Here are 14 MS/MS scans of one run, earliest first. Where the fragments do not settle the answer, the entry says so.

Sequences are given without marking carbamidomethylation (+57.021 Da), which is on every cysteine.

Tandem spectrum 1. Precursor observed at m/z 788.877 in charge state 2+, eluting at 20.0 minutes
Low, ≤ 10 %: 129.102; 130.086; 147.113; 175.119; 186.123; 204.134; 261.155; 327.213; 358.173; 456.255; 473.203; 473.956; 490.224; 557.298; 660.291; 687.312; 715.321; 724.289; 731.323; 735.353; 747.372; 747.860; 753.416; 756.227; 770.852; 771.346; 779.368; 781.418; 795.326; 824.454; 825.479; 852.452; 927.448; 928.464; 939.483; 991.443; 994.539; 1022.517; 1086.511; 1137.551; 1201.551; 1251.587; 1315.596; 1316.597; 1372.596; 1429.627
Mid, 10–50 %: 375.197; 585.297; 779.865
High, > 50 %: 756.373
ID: IGREEPVASM[Oxidation]DNGGK at M+1 (prob. 99%)
PTMs: oxidation on M10
Intensity explained: 88%
Order not fixed by the main ion series: I1-R3, P6-V7
Assigned peaks:
y1-H2O+: 129.102
y1-NH3+: 130.086
y1+: 147.113
y2-H2O+: 186.123
y2+: 204.134
y3+: 261.155
b3+: 327.213
y4-NH3+: 358.173
y4+: 375.197
b4+: 456.255
y5-NH3+: 473.203
y5+: 490.224
a5+: 557.298
b5+: 585.297
y7-CH4SO+: 660.291
b14++: 715.321
y7+: 724.289
p-CH4SO++: 756.373
p-H2O++: 779.368
p-NH3++: 779.865
b7+: 781.418
y8+: 795.326
a8+: 824.454
b8+: 852.452
y10-CH4SO+: 927.448
b9+: 939.483
y10+: 991.443
b10-CH4SO+: 1022.517
b10+: 1086.511
b11-CH4SO+: 1137.551
b11+: 1201.551
b12-CH4SO+: 1251.587
b12+: 1315.596
b12+ isotope: 1316.597
b13+: 1372.596
b14+: 1429.627

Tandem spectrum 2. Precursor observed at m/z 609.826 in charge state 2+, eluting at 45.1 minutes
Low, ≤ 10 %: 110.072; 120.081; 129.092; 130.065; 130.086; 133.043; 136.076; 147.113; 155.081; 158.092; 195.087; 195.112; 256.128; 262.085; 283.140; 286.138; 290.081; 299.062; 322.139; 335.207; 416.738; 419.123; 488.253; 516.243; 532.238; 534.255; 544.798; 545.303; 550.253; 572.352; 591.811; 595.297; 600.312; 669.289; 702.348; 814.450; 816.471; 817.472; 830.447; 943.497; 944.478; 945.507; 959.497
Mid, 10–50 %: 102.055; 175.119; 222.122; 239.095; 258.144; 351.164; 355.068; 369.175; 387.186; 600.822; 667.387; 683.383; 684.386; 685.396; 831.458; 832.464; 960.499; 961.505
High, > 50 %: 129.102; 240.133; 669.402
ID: EKEFP[Oxidation]GQVLR (prob. 70%)
Assigned peaks:
a1+: 102.055
F immonium: 120.081
y1-NH3+: 158.092
y1+: 175.119
b2-H2O+: 240.133
b2+: 258.144
b3-H2O+: 369.175
b3+: 387.186
y7++: 416.738
b4-H2O+: 516.243
b4+: 534.255
y9++: 545.303
y5+: 572.352
p-H2O++: 600.822
y6+: 685.396
y7+: 832.464
y8-H2O+: 943.497
y8-NH3+: 944.478
y8+: 961.505

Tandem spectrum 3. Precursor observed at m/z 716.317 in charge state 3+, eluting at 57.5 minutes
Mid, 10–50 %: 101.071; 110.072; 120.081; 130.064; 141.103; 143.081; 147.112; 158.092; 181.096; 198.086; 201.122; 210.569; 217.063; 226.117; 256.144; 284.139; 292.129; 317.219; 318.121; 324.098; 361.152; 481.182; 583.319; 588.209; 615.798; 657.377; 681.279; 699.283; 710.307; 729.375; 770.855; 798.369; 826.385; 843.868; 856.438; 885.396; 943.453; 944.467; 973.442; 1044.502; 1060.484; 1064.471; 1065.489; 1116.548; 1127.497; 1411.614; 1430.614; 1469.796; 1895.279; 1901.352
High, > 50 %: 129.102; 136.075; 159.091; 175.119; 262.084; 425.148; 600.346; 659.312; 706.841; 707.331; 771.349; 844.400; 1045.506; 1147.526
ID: M[Oxidation]NYYQPWSSEDEPAKER at M+1 (prob. 90%)
PTMs: oxidation on M1
Intensity explained: 50%
Order not fixed by the main ion series: M1-N2, Q5-W7, P13-E16
Assigned peaks:
Q immonium: 101.071
Y immonium: 136.075
y1-NH3+: 158.092
W immonium: 159.091
y1+: 175.119
b2-CH4SO+: 198.086
QP internal: 226.117
PW-CO internal: 256.144
b2+: 262.084
PW internal: 284.139
YQ internal: 292.129
b3+: 425.148
y5-NH3+: 583.319
b4+: 588.209
y5+: 600.346
y12-NH3++: 707.331
p-NH3+++: 710.307
y6+: 729.375
y13-H2O++: 770.855
y13-NH3++: 771.349
y7-H2O+: 826.385
y7+: 844.400
y8+: 973.442
y9+: 1060.484
y10+: 1147.526

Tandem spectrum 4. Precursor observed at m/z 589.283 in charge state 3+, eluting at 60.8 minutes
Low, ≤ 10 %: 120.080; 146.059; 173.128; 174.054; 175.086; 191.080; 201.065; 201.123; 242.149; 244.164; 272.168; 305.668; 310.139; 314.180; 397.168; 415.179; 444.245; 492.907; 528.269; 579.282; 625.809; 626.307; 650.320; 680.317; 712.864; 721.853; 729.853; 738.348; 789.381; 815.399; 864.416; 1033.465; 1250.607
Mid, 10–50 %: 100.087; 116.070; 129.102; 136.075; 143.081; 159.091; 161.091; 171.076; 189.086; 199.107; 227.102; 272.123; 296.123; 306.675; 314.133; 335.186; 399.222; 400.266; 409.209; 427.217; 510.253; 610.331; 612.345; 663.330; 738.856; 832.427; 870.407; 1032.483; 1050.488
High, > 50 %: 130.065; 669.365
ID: TSTPESIW[Dioxidation]YGPDRPK (prob. 90%)
PTMs: dioxidation on W8
Intensity explained: 62%
Order not fixed by the main ion series: T1-S2, P4-E5, S6-I7, P11-D12, P14-K15
Assigned peaks:
y1-H2O+: 129.102
Y immonium: 136.075
W immonium: 159.091
a2+: 161.091
b2-H2O+: 171.076
SI-CO internal: 173.128
b2+: 189.086
TP internal: 199.107
SI internal: 201.123
PE internal: 227.102
y2+: 244.164
b3-H2O+: 272.123
PES-H2O internal: 296.123
y5++: 306.675
PES internal: 314.133
y6++: 335.186
y3+: 400.266
STPE internal: 415.179
PESI internal: 427.217
y12+++: 492.907
y5+: 612.345
y10++: 625.809
y10++ isotope: 626.307
y6+: 669.365
y12-H2O++: 729.853
y12++: 738.856
y13++: 789.381
y7-NH3+: 815.399
y7+: 832.427
y8-H2O+: 1032.483
y8-NH3+: 1033.465
y8+: 1050.488
y10+: 1250.607

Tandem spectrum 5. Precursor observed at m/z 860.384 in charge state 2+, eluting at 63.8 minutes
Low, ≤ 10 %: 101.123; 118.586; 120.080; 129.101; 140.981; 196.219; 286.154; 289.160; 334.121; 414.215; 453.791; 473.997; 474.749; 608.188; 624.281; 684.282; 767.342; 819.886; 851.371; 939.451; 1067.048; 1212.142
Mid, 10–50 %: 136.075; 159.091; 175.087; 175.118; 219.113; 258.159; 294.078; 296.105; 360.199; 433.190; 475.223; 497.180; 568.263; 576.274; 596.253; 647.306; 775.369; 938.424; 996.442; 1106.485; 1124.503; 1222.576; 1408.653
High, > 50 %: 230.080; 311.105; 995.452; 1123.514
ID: YM[Oxidation]WVQGYQATDAGGR at M+1 (prob. 99%)
PTMs: oxidation on M2
Intensity explained: 65%
Order not fixed by the main ion series: Y1-M2
Assigned peaks:
Y immonium: 136.075
W immonium: 159.091
y1+: 175.118
WV-CO internal: 258.159
WV internal: 286.154
y3+: 289.160
b2+: 311.105
M[Oxidation]W internal: 334.121
y4+: 360.199
WVQ internal: 414.215
M[Oxidation]WV internal: 433.190
y5+: 475.223
b3+: 497.180
y6+: 576.274
b4+: 596.253
y7+: 647.306
y8+: 775.369
p-NH3++: 851.371
y9+: 938.424
y10+: 995.452
y11-NH3+: 1106.485
y11+: 1123.514
y12+: 1222.576
y13+: 1408.653

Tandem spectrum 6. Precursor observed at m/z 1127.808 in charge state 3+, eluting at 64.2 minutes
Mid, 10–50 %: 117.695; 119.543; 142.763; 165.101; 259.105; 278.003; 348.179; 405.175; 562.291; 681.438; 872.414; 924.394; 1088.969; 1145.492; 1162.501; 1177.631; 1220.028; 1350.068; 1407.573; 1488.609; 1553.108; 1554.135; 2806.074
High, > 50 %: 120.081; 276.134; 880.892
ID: FQEYDMQDFSQNSPSENSTSQGSSHGGSSVR at M+1 (prob. 90%)
PTMs: none
Intensity explained: 63%
Order not fixed by the main ion series: F1-Q2, Y4-Q7, S10-N12, P14-H25, G26-R31
Assigned peaks:
F immonium: 120.081
b2-NH3+: 259.105
b2+: 276.134
b3+: 405.175
y6+: 562.291
y18++: 880.892
y19++: 924.394
y22++: 1088.969
y23++: 1162.501
y24++: 1220.028
y28++: 1488.609
y29++: 1553.108

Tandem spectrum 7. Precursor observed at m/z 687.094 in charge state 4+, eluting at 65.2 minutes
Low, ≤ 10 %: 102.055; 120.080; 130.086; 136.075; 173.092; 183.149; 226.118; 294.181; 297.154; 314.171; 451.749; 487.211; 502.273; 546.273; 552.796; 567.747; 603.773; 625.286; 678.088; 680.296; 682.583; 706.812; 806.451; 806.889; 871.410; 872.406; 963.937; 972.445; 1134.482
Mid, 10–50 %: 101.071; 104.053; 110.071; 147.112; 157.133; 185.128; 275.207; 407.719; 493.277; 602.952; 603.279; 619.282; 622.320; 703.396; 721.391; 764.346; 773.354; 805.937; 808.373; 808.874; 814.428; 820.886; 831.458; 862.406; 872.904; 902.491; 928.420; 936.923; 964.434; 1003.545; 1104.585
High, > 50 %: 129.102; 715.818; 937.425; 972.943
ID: DDKQFFTDHPGAAPITTAQGEELKK at M+1 (prob. 99%)
PTMs: none
Intensity explained: 50%
Order not fixed by the main ion series: D1-Q4, F5-H9, P10-A12, G20-L23
Assigned peaks:
Q immonium: 101.071
E immonium: 102.055
H immonium: 110.071
F immonium: 120.080
y1-H2O+: 129.102
y1-NH3+: 130.086
y1+: 147.112
TA internal: 173.092
PGA internal: 226.118
y2+: 275.207
PGAA internal: 297.154
y7-NH3++: 407.719
y8++: 451.749
b4+: 487.211
y9++: 502.273
y10++: 552.796
b9++: 567.747
b12++: 680.296
p-NH3++++: 682.583
y6+: 703.396
b13-H2O++: 706.812
b13++: 715.818
b14++: 764.346
y16++: 805.937
y7-NH3+: 814.428
b15++: 820.886
y7+: 831.458
b16-H2O++: 862.406
b16++: 871.410
y8+: 902.491
y9+: 1003.545
y10+: 1104.585
b9+: 1134.482

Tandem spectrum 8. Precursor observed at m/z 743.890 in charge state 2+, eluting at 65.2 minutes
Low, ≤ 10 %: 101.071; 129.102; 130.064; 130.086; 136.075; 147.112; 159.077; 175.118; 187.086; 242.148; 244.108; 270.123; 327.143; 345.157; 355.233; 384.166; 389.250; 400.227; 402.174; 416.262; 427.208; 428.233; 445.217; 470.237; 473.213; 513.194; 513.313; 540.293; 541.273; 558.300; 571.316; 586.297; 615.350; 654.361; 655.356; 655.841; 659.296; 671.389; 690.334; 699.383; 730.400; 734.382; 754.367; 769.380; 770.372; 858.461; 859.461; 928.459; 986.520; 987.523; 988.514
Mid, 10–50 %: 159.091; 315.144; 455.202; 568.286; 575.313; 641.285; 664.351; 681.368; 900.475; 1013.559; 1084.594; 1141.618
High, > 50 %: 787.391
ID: GTWGALLPDGENKK at M+1 (prob. 99%)
PTMs: none
Intensity explained: 84%
Order not fixed by the main ion series: G1-T2, G10-E11, N12-K13
Assigned peaks:
y1-H2O+: 129.102
y1-NH3+: 130.086
y1+: 147.112
b2+: 159.077
W immonium: 159.091
GAL internal: 242.148
WG internal: 244.108
WGA internal: 315.144
b3-H2O+: 327.143
b3+: 345.157
GALL internal: 355.233
b4-H2O+: 384.166
y3+: 389.250
b4+: 402.174
a5+: 445.217
b5-H2O+: 455.202
b5+: 473.213
PDGEN internal: 513.194
a6+: 558.300
b6-H2O+: 568.286
y11++: 571.316
y5+: 575.313
b6+: 586.297
PDGENK internal: 641.285
y12-NH3++: 655.841
y12++: 664.351
a7+: 671.389
b7-H2O+: 681.368
y6+: 690.334
b7+: 699.383
p-H2O++: 734.382
y7-H2O+: 769.380
y7-NH3+: 770.372
y7+: 787.391
y8+: 900.475
y9+: 1013.559
y10+: 1084.594
y11+: 1141.618

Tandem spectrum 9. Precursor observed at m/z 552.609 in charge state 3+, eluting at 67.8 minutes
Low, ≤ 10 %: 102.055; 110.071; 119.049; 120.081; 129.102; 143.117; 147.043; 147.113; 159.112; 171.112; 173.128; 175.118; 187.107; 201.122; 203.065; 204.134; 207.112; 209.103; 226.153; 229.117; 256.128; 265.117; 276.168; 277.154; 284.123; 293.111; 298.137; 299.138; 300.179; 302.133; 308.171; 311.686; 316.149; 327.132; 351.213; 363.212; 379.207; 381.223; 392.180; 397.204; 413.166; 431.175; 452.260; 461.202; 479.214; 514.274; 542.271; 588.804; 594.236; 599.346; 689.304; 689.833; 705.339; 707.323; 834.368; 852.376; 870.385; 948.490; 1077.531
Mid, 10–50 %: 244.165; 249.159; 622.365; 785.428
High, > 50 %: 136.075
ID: YLDSVEYYAVAHPK at M+1 (prob. 99%)
PTMs: none
Intensity explained: 90%
Order not fixed by the main ion series: Y1-L2
Assigned peaks:
E immonium: 102.055
H immonium: 110.071
y1-H2O+: 129.102
Y immonium: 136.075
AV-CO internal: 143.117
y1+: 147.113
SV-CO internal: 159.112
AV internal: 171.112
SV internal: 187.107
LD-CO internal: 201.122
DS internal: 203.065
AH internal: 209.103
y2-H2O+: 226.153
LD internal: 229.117
y2+: 244.165
a2+: 249.159
EY-CO internal: 265.117
y5++: 276.168
b2+: 277.154
DSV-H2O internal: 284.123
EY internal: 293.111
LDS-H2O internal: 298.137
YY-CO internal: 299.138
DSV internal: 302.133
VAH internal: 308.171
y6++: 311.686
LDS internal: 316.149
YY internal: 327.132
y3-H2O+: 363.212
AVAH internal: 379.207
y3+: 381.223
b3+: 392.180
DSVE internal: 431.175
y4+: 452.260
b4-H2O+: 461.202
b4+: 479.214
y10++: 588.804
y6+: 622.365
y12++: 689.833
b6+: 707.323
y7+: 785.428
b7-H2O+: 852.376
b7+: 870.385
y8+: 948.490
y9+: 1077.531

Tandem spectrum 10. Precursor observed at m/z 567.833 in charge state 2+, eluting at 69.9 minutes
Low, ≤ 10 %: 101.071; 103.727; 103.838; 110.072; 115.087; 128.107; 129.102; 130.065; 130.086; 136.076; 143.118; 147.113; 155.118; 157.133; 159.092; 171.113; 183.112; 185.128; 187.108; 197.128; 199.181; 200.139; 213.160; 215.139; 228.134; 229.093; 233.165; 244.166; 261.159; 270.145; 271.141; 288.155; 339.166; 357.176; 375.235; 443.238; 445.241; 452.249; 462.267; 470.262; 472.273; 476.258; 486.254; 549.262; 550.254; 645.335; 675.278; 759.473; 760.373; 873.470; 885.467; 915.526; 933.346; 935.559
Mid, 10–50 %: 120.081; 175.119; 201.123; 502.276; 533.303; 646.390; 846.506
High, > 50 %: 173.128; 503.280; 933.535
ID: TVSSLLASTVR at M+1 (prob. 99%)
PTMs: none
Intensity explained: 56%
Order not fixed by the main ion series: T1-V2, T9-V10
Assigned peaks:
LA-CO internal: 157.133
a2+: 173.128
y1+: 175.119
b2-H2O+: 183.112
LA internal: 185.128
VS internal: 187.108
b2+: 201.123
b3-H2O+: 270.145
b3+: 288.155
b4-H2O+: 357.176
y3+: 375.235
y4-NH3+: 445.241
y4+: 462.267
b5-H2O+: 470.262
y5+: 533.303
y6+: 646.390
y7+: 759.473
y8+: 846.506
y9-H2O+: 915.526
y9+: 933.535

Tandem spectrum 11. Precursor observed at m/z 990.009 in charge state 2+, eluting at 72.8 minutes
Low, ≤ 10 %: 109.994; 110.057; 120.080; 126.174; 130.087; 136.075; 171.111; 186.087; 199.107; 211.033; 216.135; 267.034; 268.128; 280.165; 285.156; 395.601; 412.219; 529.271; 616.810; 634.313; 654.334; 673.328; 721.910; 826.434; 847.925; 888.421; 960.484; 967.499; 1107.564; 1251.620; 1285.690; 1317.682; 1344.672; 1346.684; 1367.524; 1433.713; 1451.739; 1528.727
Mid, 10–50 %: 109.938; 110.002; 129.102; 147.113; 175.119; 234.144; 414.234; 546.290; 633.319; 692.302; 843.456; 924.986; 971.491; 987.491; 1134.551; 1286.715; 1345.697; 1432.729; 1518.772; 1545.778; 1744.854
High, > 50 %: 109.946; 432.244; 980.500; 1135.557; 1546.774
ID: EYNERPVVFPLSNPTSK at M+2 (prob. 98%)
PTMs: none
Intensity explained: 63%
Order not fixed by the main ion series: E1-R5, P6-V7, P10-L11, P14-T15
Assigned peaks:
F immonium: 120.080
y1-H2O+: 129.102
y1-NH3+: 130.087
Y immonium: 136.075
y1+: 147.113
PT-CO internal: 171.111
PT internal: 199.107
y2-H2O+: 216.135
y2+: 234.144
PLSN internal: 412.219
y4-H2O+: 414.234
y4+: 432.244
y5-NH3+: 529.271
y5+: 546.290
y6+: 633.319
b5+: 692.302
y8-NH3+: 826.434
y8+: 843.456
b7+: 888.421
p-NH3++: 980.500
b8+: 987.491
b9+: 1134.551
b9+ isotope: 1135.557
y12+: 1285.690
b11+: 1344.672
b13-NH3+: 1528.727
b13+: 1545.778
b13+ isotope: 1546.774

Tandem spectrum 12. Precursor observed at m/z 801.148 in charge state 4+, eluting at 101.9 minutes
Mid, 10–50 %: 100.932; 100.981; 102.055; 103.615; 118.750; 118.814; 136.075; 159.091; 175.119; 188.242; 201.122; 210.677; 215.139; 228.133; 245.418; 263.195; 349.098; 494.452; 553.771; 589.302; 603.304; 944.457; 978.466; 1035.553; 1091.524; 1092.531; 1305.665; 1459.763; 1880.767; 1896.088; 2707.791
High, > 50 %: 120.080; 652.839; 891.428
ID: LTGHAHFVQDVVISSDGQFALSGSWDGTLR at M+1 (prob. 55%)
Assigned peaks:
F immonium: 120.080
W immonium: 159.091
y1+: 175.119
IS internal: 201.122
b2+: 215.139
VQ internal: 228.133
b10++: 553.771
b11++: 603.304
b12++: 652.839
y8+: 891.428
y9+: 978.466

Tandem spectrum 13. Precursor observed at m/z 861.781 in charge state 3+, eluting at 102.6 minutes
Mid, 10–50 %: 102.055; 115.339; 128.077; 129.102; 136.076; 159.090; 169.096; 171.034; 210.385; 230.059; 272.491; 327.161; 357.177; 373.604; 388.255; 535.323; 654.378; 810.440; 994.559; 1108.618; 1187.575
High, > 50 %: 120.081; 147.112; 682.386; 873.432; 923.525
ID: AN[Deamidated]GLIALFADAEESANALQFFGLAK at M+1 (prob. 90%)
PTMs: deamidation on N2
Intensity explained: 65%
Order not fixed by the main ion series: A1-L4, I5-L7, F8-E12, E13-A15, G22-A24
Assigned peaks:
E immonium: 102.055
F immonium: 120.081
y1-H2O+: 129.102
y1+: 147.112
b4+: 357.177
y4+: 388.255
y5+: 535.323
b7+: 654.378
y6+: 682.386
y7+: 810.440
y8+: 923.525
y9+: 994.559
y10+: 1108.618
b12+: 1187.575

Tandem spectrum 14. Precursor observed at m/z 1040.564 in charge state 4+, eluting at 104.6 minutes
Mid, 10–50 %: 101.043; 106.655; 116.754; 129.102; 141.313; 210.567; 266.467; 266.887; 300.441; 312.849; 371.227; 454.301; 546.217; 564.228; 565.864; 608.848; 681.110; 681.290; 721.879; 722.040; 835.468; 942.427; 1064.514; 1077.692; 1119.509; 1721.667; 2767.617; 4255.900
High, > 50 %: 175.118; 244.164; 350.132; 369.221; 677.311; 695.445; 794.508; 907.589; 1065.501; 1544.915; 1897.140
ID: SFDVDLPATATEEEILDAVLALNANPEIQGILVQLPLPK at M+2 (prob. 85%)
PTMs: none
Intensity explained: 40%
Order not fixed by the main ion series: S1-D3, V4-D5, P7-N25, P26-Q29, G30-I31, Q34-L35, P36-L37, P38-K39
Assigned peaks:
y1-H2O+: 129.102
y2+: 244.164
b3+: 350.132
y4+: 454.301
b5-H2O+: 546.217
b5+: 564.228
b6+: 677.311
y6+: 695.445
y7+: 794.508
y8+: 907.589
y10+: 1077.692
y14+: 1544.915

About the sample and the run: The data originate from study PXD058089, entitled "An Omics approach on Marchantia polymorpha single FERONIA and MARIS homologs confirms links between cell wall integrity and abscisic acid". Taxonomy: Marchantia polymorpha. Sample conditions: run type: fraction series; material: thallus with rhizoids; pooled conditions: Tak-1, Tak-2, Mpfer-1, Mpmri-1; extract: strong cation exchange fractionation; fraction: SCX fraction 8. Proteolysis: trypsin. Acquired on Q Exactive Plus with HCD.